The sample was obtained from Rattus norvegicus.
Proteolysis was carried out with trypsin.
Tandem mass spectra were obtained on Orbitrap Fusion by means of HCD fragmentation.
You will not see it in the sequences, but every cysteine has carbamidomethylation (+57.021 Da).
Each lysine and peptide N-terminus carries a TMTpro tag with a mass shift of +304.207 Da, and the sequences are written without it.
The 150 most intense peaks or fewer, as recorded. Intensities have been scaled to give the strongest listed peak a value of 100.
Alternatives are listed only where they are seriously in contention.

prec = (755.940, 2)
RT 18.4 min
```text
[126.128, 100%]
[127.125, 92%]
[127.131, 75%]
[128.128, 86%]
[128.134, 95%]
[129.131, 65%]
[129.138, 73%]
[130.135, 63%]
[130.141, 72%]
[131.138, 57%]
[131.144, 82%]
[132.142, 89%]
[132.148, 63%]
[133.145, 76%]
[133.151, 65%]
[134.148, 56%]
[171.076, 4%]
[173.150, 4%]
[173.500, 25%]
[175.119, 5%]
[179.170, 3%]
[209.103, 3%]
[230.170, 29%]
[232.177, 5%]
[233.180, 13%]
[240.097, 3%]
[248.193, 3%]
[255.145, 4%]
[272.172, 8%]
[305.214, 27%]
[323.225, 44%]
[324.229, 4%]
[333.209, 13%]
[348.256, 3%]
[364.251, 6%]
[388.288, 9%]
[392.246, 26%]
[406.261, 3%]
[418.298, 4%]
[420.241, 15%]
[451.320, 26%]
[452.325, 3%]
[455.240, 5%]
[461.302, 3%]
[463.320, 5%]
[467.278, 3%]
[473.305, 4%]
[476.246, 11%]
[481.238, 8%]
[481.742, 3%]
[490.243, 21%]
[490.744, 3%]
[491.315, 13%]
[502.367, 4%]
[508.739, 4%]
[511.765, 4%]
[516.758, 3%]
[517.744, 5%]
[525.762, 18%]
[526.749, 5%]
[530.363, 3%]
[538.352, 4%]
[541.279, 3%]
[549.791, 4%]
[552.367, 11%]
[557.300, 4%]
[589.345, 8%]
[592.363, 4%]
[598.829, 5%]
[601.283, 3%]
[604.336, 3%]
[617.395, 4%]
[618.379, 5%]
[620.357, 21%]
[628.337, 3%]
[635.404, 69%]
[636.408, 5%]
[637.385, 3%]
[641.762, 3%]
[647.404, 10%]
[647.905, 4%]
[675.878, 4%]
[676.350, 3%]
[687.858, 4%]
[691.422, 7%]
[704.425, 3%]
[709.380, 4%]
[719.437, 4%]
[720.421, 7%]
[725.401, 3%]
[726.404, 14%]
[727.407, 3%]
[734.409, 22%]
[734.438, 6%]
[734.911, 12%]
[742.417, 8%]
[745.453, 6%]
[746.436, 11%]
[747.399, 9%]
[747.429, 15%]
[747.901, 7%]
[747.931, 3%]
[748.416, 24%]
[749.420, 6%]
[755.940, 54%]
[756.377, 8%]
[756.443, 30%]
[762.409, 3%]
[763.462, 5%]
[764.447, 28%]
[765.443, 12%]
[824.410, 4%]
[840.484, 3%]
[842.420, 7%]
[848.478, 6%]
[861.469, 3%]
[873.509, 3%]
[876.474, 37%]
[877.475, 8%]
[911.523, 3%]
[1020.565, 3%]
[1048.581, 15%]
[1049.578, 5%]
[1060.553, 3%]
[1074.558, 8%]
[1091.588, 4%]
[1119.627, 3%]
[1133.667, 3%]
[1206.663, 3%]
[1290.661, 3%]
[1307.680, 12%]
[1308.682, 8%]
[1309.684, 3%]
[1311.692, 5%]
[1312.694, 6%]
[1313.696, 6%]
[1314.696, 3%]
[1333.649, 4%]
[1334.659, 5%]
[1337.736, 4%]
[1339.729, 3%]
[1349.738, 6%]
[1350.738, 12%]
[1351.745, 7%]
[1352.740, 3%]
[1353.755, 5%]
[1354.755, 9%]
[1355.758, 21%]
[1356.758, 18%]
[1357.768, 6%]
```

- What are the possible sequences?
  SVEQQPSK (99%)

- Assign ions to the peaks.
  reporter = 126.128; reporter = 127.125; reporter = 127.131; reporter = 128.128; reporter = 128.134; reporter = 129.131; reporter = 129.138; reporter = 130.135; reporter = 130.141; reporter = 131.138; reporter = 131.144; reporter = 132.142; reporter = 132.148; reporter = 133.145; reporter = 133.151; reporter = 134.148; whole tag = 305.214; a1 = 364.251; b1 = 392.246; y1 = 451.320; y1 isotope = 452.325; a2 = 463.320; b2-H2O = 473.305; b2 = 491.315; y2 = 538.352; a3 = 592.363; y3-H2O = 617.395; y3-NH3 = 618.379; b3 = 620.357; y3 = 635.404; y3 isotope = 636.408; a4 = 720.421; y4-H2O = 745.453; y4-NH3 = 746.436; prec-NH3++ = 747.429; prec-NH3++ isotope = 747.931; b4 = 748.416; b4 isotope = 749.420; prec++ = 755.940; prec++ isotope = 756.443; y4 = 763.462; a5 = 848.478; y5-H2O = 873.509; b5 = 876.474; b5 isotope = 877.475; y6 = 1020.565; b7 = 1060.553; y7 = 1119.627

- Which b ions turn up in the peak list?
  b1, b2, b3, b4, b5 and b7.